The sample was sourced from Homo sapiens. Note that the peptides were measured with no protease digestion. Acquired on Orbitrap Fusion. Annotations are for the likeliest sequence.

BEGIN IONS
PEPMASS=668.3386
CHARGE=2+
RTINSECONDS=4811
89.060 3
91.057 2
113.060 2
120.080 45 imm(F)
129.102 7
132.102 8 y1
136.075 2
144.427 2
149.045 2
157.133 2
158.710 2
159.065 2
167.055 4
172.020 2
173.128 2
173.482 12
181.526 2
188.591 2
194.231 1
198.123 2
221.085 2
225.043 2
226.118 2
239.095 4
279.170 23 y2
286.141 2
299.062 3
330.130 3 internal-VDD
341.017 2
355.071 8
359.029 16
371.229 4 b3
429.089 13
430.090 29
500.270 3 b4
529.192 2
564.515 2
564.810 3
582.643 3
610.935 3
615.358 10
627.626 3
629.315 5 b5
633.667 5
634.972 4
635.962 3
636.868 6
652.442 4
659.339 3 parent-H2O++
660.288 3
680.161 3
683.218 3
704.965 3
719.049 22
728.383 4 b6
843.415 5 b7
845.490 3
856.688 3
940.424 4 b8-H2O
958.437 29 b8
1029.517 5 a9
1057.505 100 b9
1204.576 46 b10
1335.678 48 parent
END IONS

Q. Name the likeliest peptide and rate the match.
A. KLEEEVDDVFL (99%)

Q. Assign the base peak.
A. At m/z 1057.505 the ion is b9, which denotes the first 9 residues (KLEEEVDDV), charge 1+.

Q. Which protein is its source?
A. G-rich sequence factor 1 (GRSF1, Q12849), residues 141 to 151.

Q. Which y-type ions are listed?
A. y1 and y2.

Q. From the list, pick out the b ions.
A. b3, b4, b5, b6, b7, b8, b9 and b10.